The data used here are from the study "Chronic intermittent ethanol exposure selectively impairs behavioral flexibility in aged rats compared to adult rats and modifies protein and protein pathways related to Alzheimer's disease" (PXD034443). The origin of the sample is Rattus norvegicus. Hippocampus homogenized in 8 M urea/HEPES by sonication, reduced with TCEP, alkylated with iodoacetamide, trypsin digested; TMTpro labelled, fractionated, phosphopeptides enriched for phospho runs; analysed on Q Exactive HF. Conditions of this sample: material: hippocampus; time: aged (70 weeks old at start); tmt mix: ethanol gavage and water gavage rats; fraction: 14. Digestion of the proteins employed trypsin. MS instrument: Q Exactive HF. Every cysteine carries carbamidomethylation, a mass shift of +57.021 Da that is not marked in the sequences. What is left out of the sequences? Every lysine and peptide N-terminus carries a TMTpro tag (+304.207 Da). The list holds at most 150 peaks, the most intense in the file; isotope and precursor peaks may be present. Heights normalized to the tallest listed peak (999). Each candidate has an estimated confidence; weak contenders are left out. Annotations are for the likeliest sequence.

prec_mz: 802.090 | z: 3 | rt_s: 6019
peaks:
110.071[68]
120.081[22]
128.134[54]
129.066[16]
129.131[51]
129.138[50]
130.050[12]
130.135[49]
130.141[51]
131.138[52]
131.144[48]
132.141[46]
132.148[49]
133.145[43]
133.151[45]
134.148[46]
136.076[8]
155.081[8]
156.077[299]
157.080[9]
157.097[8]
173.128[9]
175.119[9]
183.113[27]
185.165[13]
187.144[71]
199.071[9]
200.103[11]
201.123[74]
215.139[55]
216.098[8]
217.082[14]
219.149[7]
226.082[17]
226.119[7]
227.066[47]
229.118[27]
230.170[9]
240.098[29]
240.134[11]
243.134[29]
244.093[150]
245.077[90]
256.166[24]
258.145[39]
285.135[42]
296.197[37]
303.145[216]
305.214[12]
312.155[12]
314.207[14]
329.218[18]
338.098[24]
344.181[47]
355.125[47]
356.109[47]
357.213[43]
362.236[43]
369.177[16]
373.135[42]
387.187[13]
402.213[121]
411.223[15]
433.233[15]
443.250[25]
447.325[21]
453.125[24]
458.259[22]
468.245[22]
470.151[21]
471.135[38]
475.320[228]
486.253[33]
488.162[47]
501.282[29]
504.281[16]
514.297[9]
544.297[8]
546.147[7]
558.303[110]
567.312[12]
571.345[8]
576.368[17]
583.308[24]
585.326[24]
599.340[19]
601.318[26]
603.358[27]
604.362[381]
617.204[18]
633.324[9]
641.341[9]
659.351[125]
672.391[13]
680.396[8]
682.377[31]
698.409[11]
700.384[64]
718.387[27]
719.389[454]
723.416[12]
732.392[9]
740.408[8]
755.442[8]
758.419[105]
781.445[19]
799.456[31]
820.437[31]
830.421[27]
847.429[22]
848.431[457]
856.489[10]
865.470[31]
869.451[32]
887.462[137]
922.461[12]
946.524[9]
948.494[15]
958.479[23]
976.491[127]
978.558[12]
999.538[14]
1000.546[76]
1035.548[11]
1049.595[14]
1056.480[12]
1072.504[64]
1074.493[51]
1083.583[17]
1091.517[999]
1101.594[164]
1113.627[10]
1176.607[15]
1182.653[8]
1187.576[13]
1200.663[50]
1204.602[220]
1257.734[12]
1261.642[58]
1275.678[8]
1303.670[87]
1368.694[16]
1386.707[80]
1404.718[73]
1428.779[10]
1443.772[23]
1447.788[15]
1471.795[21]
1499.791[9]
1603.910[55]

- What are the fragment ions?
  y1+ 156.077, y2+ 303.145, y3+ 402.213, y4+ 501.282, y5+ 558.303, y6+ 659.351, y7+ 758.419, y8+ 887.462, y9+ 1000.546, y10+ 1101.594, y11+ 1200.663, y13+ 1428.779, b1+ 362.236, b2+ 475.320, b3+ 604.362, b4+ 719.389, b5+ 848.431, b6+ 976.491, b7+ 1091.517, b8+ 1204.602, b9+ 1303.670, b10+ 1404.718, y2-H2O+ 285.135, y6-H2O+ 641.341, y7-H2O+ 740.408, y8-H2O+ 869.451, y10-H2O+ 1083.583, y11-H2O+ 1182.653, b5-H2O+ 830.421, b6-H2O+ 958.479, b7-NH3+ 1074.493, b8-NH3+ 1187.576, b10-H2O+ 1386.707, b11-H2O+ 1499.791, a2+ 447.325, a3+ 576.368, a5+ 820.437, a6+ 948.494, a8+ 1176.607, a9+ 1275.678, internal GV 157.097, internal VT-CO 173.128, internal VT-H2O 183.113, internal TL-CO 187.144, internal VT 201.123, internal TL 215.139, internal QD-CO 216.098, internal ED-CO 217.082, internal ED-H2O 227.066, internal DL 229.118, internal VTG-H2O 240.134, internal IE 243.134, internal QD 244.093, internal ED 245.077, internal GVV 256.166, internal VTG 258.145, internal LVT-H2O 296.197, internal LVT 314.207, internal TLE 344.181, internal DEQ-H2O 355.125, internal VTGV 357.213, internal DEQ 373.135, internal EVTG 387.187, internal VTLE 443.250, internal DEQD 488.162, immonium H 110.071, immonium F 120.081, tag ion 305.214, tag reporter 128.134, tag reporter 129.131, tag reporter 129.138, tag reporter 130.135, tag reporter 130.141, tag reporter 131.138, tag reporter 131.144, tag reporter 132.141, tag reporter 132.148, tag reporter 133.145, tag reporter 133.151, tag reporter 134.148, y1+ isotope 157.080

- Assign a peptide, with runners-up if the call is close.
  GIEDEQDLVTLEVTGVVFH, 99%

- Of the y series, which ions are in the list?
  y1, y2, y3, y4, y5, y6, y7, y8, y9, y10, y11 and y13.

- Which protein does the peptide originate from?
  Neurocan core protein (Ncan, P55067), residues 144 to 162.

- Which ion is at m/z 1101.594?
  Assignment for m/z 1101.594: y10+, i.e. the last 10 residues (TLEVTGVVFH), charge 1+.